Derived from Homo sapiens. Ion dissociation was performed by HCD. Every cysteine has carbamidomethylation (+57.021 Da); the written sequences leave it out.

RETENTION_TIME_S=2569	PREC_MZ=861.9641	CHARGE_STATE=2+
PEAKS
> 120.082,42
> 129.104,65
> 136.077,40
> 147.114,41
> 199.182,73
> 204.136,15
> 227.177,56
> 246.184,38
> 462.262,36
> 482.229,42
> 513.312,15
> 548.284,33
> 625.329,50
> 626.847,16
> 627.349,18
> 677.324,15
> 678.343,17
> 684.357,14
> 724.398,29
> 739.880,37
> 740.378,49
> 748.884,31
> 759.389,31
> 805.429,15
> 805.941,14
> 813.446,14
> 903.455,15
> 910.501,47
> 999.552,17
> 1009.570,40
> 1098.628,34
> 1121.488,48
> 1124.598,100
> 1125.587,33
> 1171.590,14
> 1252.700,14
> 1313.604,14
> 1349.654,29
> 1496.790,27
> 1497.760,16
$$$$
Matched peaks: 147.11 [y1+ +K], 246.18 [y2+ +V], 462.26 [y4+ +SE], 625.33 [y5+ +Y], 724.40 [y6+ +V], 910.50 [y8+ +SV], 1009.57 [y9+ +V], 1124.60 [y10+ +D], 1252.70 [y11+ +K], 626.85 [y11++], 684.36 [y12++ +D], 748.88 [y13++ +E], 805.43 [y14++ +L], 227.18 [b2+ +LL], 813.45 [b7+], 999.55 [b9+ +SV], 1098.63 [b10+ +V], 129.10 [y1-H2O+], 739.88 [y13-H2O++], 740.38 [y13-NH3++], 199.18 [a2+], 136.08 [imm Y], 627.35 [y11++ isotope]
Match: LLEDKDVSVVYSEVK (near certain)
Mods: none
Molecular formula: C77H127N17O27
Monoisotopic mass: 1721.9087 Da
Precursor error: +2.9 ppm
Share of listed intensity explained: 68%
Bonds covered: 12 of 14
From protein: Fc receptor-like protein 4 (FCRL4, Q96PJ5)
Position in protein: 483-497
Precursor neutral mass: 1721.914 Da
Order taken from the database: S8-V9, S12-E13